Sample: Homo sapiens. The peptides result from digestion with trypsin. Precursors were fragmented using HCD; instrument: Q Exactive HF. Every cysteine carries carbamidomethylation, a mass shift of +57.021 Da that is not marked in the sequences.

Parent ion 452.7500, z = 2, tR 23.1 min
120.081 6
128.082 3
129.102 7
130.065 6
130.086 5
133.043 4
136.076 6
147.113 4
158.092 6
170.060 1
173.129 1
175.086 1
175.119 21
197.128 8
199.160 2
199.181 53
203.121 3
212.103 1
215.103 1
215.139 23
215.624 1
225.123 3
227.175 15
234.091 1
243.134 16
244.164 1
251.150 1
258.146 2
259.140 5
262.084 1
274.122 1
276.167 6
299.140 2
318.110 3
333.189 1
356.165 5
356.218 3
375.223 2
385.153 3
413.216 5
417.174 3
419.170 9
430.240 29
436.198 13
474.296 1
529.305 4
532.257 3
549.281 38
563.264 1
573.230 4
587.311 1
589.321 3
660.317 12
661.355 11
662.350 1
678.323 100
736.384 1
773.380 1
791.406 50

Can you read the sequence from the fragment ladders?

Precursor at m/z 452.7500 and 2+, hence neutral mass 903.485 Da.

From a start of water plus a proton (19.018), the y ions read from the C-terminal end:
y1 175.119: +156.101 = R
y2 276.167: +101.048 = T
y3 436.198: +160.031 = C(+57.02)
y4 549.281: +113.083 = L/I
y5 678.323: +129.042 = E
y6 791.406: +113.083 = L/I
MH+ - last y ion: 113.09 = L/I

Series: b; read from: N-terminus; start: a proton (1.007):
b2 227.175: +226.168 = tentatively L/I + L/I
b3 356.218: +129.043 = E

It matches ILEICTR, which is 903.485 Da by calculation. The masses do not tell L from I, so that choice is not read from the ladders.

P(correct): 0.99
Labelled peaks: 175.12 [y1+] | 276.17 [y2+] | 436.20 [y3+] | 549.28 [y4+] | 678.32 [y5+] | 791.41 [y6+] | 227.18 [b2+] | 356.22 [b3+] | 158.09 [y1-NH3+] | 259.14 [y2-NH3+] | 419.17 [y3-NH3+] | 532.26 [y4-NH3+] | 660.32 [y5-H2O+] | 199.18 [a2+] | 215.14 [LE-CO internal] | 225.12 [LE-H2O internal] | 234.09 [CT-CO internal] | 243.13 [LE internal] | 262.08 [CT internal] | 274.12 [IC internal] | 133.04 [immonium C(cam)]